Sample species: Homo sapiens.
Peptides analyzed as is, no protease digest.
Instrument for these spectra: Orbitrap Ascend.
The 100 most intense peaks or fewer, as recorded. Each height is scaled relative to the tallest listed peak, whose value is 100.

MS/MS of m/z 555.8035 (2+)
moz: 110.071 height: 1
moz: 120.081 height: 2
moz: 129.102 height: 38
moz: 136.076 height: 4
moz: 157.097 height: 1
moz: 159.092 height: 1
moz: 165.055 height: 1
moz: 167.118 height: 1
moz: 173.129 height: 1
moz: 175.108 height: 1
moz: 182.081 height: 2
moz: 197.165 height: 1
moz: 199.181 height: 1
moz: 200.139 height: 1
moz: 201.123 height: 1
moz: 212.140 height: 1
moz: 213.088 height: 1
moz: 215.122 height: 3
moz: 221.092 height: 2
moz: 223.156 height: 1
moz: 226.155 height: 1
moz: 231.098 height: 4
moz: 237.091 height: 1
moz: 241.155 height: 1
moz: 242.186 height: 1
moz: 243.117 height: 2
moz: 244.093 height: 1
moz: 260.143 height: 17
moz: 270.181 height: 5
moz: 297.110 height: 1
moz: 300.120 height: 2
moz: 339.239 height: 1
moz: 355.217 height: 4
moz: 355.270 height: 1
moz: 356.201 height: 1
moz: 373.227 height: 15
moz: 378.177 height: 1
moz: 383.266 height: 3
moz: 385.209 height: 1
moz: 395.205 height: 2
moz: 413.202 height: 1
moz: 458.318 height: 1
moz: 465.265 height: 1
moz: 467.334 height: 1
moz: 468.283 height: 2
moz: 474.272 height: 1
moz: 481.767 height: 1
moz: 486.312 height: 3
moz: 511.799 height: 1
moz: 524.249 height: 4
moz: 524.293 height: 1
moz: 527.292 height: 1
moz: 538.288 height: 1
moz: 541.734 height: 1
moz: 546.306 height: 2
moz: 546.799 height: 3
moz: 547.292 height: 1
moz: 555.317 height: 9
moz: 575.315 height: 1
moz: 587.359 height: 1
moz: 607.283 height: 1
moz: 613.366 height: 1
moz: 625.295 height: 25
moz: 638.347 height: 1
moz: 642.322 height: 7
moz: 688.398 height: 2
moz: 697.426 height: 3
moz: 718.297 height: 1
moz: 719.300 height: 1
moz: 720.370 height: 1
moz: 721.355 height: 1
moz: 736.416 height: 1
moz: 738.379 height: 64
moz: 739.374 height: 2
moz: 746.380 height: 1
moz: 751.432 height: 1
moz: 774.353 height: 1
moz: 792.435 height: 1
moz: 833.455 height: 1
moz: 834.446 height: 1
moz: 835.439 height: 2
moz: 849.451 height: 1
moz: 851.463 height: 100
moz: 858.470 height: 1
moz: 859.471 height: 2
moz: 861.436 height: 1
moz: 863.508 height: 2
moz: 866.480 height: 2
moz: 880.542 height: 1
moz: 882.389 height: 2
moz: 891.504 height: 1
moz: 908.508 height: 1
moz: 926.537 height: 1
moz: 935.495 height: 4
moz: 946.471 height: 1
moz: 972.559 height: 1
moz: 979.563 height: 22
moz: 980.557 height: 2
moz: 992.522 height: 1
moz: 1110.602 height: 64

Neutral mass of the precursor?
Using (m/z − 1.00728) × 2, the mass is 1109.592 Da.

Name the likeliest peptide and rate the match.
MKILTERGY
Est. probability: 99%

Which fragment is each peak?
{"182.081": "y1 +Y", "395.205": "y3 +RG", "524.249": "y4 +E", "625.295": "y5 +T", "738.379": "y6 +L", "851.463": "y7 +I", "979.563": "y8 +K", "260.143": "b2 +MK", "373.227": "b3 +I", "486.312": "b4 +L", "587.359": "b5 +T", "465.265": "b8 2+ +ERG", "221.092": "y2-H2O", "378.177": "y3-NH3", "607.283": "y5-H2O", "720.370": "y6-H2O", "721.355": "y6-NH3", "833.455": "y7-H2O", "481.767": "y8-NH3 2+", "243.117": "b2-NH3", "355.217": "b3-H2O", "356.201": "b3-NH3", "458.318": "a4", "546.799": "p-H2O 2+", "547.292": "p-NH3 2+", "1110.602": "p", "213.088": "int TE-H2O", "231.098": "int TE", "242.186": "int KI", "355.270": "int KIL", "136.076": "immonium Y"}